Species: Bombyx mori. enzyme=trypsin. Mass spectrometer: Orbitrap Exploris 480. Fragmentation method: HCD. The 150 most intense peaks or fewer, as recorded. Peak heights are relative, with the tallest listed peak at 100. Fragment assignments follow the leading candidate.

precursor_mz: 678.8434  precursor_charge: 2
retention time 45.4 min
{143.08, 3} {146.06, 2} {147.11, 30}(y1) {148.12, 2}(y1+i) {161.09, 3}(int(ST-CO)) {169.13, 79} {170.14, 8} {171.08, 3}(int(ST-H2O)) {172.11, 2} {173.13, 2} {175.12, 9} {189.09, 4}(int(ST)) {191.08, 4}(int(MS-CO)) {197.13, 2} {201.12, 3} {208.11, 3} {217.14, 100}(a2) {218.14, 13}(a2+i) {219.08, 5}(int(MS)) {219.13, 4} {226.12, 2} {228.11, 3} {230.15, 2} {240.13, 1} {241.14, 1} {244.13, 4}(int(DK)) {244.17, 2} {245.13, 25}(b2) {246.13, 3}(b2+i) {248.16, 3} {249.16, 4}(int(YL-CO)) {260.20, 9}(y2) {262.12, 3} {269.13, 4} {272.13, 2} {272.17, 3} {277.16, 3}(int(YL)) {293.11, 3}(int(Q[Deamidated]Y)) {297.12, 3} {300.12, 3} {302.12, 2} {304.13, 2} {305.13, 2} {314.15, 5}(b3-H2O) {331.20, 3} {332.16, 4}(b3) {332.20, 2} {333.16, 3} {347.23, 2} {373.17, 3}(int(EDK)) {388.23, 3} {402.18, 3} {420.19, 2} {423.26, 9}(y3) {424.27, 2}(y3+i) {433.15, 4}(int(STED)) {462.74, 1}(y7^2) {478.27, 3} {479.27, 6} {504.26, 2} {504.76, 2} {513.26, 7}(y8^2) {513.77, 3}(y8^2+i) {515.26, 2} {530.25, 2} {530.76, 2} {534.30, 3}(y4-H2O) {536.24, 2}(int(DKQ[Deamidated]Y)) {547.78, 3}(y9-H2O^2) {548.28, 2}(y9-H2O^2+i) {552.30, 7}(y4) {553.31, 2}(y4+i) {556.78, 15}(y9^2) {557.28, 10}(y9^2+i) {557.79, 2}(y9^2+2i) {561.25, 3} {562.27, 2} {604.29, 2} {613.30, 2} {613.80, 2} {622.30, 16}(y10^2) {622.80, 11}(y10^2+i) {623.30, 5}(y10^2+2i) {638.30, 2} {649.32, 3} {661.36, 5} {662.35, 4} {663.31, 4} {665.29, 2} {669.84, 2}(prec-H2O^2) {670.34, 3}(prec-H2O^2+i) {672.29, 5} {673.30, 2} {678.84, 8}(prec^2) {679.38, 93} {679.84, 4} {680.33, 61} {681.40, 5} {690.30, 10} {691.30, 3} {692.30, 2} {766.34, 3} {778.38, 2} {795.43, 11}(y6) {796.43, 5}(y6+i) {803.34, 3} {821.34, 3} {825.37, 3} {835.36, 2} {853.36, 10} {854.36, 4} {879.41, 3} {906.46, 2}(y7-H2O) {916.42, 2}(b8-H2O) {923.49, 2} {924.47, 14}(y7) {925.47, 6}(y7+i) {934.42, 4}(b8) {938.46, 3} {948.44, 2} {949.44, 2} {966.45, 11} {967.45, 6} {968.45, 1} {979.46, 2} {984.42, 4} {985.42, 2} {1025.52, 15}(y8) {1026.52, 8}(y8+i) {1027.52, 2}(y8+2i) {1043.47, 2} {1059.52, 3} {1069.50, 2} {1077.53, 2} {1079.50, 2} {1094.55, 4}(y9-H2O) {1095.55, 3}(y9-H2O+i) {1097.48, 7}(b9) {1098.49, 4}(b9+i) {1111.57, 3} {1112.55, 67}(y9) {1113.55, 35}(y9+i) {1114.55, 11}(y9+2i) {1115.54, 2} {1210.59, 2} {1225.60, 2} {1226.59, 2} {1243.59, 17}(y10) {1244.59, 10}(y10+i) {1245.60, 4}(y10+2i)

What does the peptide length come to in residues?
Length: 11 residues.

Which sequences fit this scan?
IMSTEDKQ[Deamidated]YLK, probability 0.99

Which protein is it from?
Low molecular mass lipoprotein PBMHP-6 (P09334), residues 161 to 171 (shared; other genes: 2).

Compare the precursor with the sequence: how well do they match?
The mass error is +5.9 ppm, as the calculated m/z is 678.8394.

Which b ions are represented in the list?
b2, b3, b8 and b9.

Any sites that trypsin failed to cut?
1, C-terminal to K7.